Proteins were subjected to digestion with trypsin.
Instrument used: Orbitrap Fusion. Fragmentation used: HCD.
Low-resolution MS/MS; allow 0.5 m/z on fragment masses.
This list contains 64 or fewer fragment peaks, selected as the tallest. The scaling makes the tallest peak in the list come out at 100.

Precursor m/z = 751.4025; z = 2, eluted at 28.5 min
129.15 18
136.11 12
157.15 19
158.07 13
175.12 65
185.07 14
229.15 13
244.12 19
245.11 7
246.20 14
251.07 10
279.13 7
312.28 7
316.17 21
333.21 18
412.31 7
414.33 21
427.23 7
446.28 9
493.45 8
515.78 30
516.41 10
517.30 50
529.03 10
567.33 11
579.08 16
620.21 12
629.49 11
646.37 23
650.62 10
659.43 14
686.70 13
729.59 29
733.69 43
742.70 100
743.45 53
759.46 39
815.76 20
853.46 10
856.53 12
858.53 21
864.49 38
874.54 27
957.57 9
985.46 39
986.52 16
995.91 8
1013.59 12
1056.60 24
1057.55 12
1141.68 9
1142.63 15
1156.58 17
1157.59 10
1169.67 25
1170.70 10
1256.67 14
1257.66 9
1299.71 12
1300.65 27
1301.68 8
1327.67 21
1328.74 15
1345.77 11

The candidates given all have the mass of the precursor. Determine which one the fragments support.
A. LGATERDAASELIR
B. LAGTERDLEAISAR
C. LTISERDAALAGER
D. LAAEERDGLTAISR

Chosen: B (LAGTERDLEAISAR). Matched ions (b and y): 6 for A, 20 for B, 5 for C and 7 for D.

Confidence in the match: very strong, 99%
Assignments:
175.12,y1
246.20,y2
333.21,y3
446.28,y4
517.30,y5
646.37,y6
759.46,y7
874.54,y8
515.78,y9++
659.43,y12++
185.07,b2
856.53,b8
985.46,b9
493.45,b9++
1056.60,b10
529.03,b10++
1169.67,b11
1256.67,b12
1327.67,b13
229.15,y2-NH3
316.17,y3-NH3
1013.59,y9-NH3
1142.63,y10-NH3
1300.65,y12-NH3
957.57,a9
157.15,a2 or y1-H2O
1141.68,a11 or y10-H2O
1299.71,y12-H2O or a13
742.70,prec-H2O++
986.52,b9 M+1
1057.55,b10 M+1
1170.70,b11 M+1
1257.66,b12 M+1
1301.68,y12-NH3 M+1
1328.74,b13 M+1